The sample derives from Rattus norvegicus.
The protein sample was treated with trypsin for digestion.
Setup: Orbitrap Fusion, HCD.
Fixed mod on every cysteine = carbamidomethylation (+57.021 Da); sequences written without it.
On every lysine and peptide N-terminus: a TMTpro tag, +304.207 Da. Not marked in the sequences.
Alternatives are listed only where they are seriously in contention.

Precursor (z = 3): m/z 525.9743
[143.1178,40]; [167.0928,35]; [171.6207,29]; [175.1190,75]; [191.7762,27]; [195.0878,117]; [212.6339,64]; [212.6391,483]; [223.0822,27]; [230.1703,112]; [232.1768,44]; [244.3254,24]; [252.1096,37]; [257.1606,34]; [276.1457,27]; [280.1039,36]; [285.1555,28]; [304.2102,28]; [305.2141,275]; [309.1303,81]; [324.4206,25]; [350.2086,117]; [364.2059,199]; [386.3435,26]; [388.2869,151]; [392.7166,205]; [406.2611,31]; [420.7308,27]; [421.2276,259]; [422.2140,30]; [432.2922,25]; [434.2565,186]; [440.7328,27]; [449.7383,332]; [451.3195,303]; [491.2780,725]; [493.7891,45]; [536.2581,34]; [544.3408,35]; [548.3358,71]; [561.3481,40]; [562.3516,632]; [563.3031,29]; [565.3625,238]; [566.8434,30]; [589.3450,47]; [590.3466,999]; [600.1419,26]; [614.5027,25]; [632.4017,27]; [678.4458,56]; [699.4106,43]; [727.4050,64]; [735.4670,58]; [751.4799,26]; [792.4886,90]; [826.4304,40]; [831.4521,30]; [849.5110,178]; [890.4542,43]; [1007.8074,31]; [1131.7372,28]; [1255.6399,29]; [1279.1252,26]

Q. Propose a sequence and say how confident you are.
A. EGVHGGGLNK 0.99

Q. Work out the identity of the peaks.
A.
167.0928: int(HG-CO)
195.0878: int(HG)
252.1096: int(HGG)
285.1555: int(GLN)
305.2141: intact tag
309.1303: int(HGGG)
364.2059: b4++
392.7166: b5++
406.2611: a1
421.2276: b6++
434.2565: b1
440.7328: b7-H2O++
449.7383: b7++
451.3195: y1
491.2780: b2
493.7891: y7++
548.3358: y2-NH3
562.3516: a3
563.3031: b9++
565.3625: y2
590.3466: b3
678.4458: y3
699.4106: a4
727.4050: b4
735.4670: y4
792.4886: y5
849.5110: y6

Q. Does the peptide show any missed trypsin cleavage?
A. It has none.

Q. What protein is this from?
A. Profilin-2 (Pfn2, Q9EPC6), residues 117 to 126.